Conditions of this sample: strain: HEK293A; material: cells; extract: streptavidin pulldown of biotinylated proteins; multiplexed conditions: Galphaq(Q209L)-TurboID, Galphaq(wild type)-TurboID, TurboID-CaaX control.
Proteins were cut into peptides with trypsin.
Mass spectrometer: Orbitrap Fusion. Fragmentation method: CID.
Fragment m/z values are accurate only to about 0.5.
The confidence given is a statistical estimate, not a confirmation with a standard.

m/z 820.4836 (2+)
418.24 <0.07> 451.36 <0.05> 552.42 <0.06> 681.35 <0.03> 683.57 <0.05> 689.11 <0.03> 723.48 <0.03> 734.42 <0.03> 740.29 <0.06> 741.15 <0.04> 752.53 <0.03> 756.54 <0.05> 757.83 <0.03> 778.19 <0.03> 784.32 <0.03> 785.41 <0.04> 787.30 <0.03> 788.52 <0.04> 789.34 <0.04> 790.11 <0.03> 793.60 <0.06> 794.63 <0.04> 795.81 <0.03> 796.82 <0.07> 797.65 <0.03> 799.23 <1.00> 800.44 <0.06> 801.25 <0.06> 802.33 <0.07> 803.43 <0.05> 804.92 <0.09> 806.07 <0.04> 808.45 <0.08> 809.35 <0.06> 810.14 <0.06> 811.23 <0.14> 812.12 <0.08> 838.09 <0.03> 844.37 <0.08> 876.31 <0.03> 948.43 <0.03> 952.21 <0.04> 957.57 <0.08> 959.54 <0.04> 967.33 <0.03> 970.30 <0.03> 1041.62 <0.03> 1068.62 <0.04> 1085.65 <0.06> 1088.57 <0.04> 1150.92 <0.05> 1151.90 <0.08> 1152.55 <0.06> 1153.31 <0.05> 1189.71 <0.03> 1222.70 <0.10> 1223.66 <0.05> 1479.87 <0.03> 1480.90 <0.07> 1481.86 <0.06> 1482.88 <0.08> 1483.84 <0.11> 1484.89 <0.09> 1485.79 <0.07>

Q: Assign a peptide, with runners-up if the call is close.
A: [+304.2071]-LHQLYETK[+304.2071], 99%

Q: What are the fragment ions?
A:
* 451.36 = y1 +K[+304.2071]
* 552.42 = y2 +T
* 681.35 = y3 +E
* 844.37 = y4 +Y
* 957.57 = y5 +L
* 1085.65 = y6 +Q
* 1222.70 = y7 +H
* 418.24 = b1 +[+304.2071]-L
* 683.57 = b3 +HQ
* 959.54 = b5 +LY
* 1088.57 = b6 +E
* 1189.71 = b7 +T
* 1068.62 = y6-NH3
* 811.23 = precursor-H2O²⁺
* 1223.66 = y7 M+1

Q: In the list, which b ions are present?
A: b1, b3, b5, b6 and b7.

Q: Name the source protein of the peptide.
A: Coiled-coil domain-containing protein 186 (CCDC186, Q7Z3E2), residues 360 to 367.